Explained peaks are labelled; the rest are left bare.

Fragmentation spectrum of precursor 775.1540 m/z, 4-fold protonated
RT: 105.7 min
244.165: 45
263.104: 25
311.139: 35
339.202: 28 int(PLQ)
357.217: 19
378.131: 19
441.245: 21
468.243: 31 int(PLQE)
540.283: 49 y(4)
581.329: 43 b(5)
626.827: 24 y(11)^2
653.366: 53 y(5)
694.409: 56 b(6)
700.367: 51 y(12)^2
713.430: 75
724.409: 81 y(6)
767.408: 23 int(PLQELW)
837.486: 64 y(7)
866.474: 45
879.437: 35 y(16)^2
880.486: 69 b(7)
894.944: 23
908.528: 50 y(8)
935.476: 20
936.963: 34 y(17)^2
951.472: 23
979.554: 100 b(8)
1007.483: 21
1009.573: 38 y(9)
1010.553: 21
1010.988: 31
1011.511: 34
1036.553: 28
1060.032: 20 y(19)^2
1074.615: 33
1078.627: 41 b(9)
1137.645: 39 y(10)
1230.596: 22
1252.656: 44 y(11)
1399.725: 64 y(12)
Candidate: LPLQELWVVFDDSGVFDQTALAIEHVR
Est. probability: 99%
Lower-ranked matches: none close
Molecular formula: C143H217N35O42; Monoisotopic mass: 3096.5920 Da; Precursor mass error: -1.7 ppm; Explained intensity: 66%; Measured neutral mass: 3096.587 Da

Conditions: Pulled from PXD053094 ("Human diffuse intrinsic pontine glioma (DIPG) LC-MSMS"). In terms of species, the sample is from Homo sapiens. Sample details: material: anti-Flag immunoprecipitate from whole-cell lysate; extract: Flag affinity pull-down, SDS-PAGE gel bands. Digested with trypsin. The mass spectrometer used was Q Exactive HF, with HCD as the fragmentation method.